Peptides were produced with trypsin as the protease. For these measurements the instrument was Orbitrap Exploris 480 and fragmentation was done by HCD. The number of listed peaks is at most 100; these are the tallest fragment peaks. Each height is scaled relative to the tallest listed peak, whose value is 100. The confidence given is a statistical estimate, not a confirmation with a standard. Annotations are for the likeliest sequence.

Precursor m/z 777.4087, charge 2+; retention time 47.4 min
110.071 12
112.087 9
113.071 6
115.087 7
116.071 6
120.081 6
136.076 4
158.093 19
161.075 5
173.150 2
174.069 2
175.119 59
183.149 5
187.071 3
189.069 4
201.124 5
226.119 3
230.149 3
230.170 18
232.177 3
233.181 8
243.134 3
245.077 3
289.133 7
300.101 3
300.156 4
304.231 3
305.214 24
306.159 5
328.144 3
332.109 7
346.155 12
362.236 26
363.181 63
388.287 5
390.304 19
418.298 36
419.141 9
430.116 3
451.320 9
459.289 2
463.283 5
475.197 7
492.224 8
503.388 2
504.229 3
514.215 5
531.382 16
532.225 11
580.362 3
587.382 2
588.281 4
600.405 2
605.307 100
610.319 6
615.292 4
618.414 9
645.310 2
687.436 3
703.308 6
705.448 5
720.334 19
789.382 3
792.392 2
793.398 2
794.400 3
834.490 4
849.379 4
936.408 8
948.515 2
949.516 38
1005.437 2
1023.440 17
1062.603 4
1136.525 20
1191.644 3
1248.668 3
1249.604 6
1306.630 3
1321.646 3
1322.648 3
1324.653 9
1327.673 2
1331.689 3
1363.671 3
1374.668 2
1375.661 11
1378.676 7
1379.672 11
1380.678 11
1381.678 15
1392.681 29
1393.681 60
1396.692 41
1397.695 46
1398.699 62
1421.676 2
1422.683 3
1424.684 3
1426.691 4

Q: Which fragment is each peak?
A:
y1 175.119
y2 306.159
y3 363.181
y4 492.224
y5 605.307
y6 720.334
y7 849.379
y8 936.408
y9 1023.440
y10 1136.525
b1 418.298
b2 531.382
b3 618.414
b4 705.448
b5 834.490
b6 949.516
b7 1062.603
b8 1191.644
b9 1248.668
y1-NH3 158.093
y2-NH3 289.133
y3-NH3 346.155
y4-NH3 475.197
y5-NH3 588.281
y6-NH3 703.308
y9-H2O 1005.437
b3-H2O 600.405
b4-H2O 687.436
a1 390.304
a2 503.388
GM-CO internal 161.075
EG internal 187.071
GM internal 189.069
LS internal 201.124
IE internal 243.134
ED internal 245.077
IEG internal 300.156
SED internal 332.109
SSED internal 419.141
R-NH3 immonium 112.087
tag ion 305.214

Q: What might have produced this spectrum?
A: [TMTpro]-LLSSEDIEGMR 99%

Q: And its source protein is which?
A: Methionine aminopeptidase 1 (METAP1, P53582), residues 130 to 140.

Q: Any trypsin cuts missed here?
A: No missed sites.

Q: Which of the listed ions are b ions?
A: b1, b2, b3, b4, b5, b6, b7, b8 and b9.

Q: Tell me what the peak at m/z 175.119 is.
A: The peak at m/z 175.119 comes from y1, that is, the last residue (R), charge 1+.